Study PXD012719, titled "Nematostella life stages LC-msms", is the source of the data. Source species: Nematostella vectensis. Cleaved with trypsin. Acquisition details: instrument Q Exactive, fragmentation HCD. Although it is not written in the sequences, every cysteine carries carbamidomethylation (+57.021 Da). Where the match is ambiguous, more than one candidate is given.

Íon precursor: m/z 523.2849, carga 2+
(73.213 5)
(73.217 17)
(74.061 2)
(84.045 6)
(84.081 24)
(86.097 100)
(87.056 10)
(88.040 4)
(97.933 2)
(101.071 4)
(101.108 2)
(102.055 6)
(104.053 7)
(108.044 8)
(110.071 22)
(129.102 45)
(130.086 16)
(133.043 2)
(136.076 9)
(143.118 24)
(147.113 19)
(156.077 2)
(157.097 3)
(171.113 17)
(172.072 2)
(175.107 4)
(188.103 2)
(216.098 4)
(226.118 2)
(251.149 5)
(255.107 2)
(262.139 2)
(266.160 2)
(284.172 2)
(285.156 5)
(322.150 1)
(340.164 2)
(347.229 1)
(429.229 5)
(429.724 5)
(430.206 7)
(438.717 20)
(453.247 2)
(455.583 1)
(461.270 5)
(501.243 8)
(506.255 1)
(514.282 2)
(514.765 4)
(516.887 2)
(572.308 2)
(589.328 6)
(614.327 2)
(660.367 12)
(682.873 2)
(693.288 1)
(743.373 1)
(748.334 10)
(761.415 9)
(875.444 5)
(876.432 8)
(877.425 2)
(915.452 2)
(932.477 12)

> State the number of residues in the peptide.
Length: 10 residues.

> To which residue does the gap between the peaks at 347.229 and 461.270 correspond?
It works out to 114.041, which fits asparagine (N) (residue mass 114.043).

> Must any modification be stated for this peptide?
No, nothing to report.

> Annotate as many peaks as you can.
147.113 → y1 +K
347.229 → y3 +SL
461.270 → y4 +N
589.328 → y5 +Q
660.367 → y6 +A
761.415 → y7 +T
932.477 → y9 +GN
171.113 → b2 +IG
285.156 → b3 +N
129.102 → y1-18
130.086 → y1-17
572.308 → y5-17
429.229 → y8-18(2+)
429.724 → y8-17(2+)
915.452 → y9-17
143.118 → a2
514.282 → precursor-18(2+)
172.072 → internal-GN
188.103 → internal-NT-28
216.098 → internal-NT
74.061 → immonium T
84.045 → immonium Q-17
84.081 → immonium K-17
86.097 → immonium L/I
87.056 → immonium N
101.071 → immonium Q
101.108 → immonium K

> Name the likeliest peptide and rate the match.
IGNTAQNSLK
Probability: 0.99

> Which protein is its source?
Cadherin domain-containing protein (NEMVEDRAFT_v1g207195, A7S5P0), residues 2298 to 2307 (shared; other genes: 5).

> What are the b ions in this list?
b2 and b3.

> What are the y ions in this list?
y1, y3, y4, y5, y6, y7 and y9.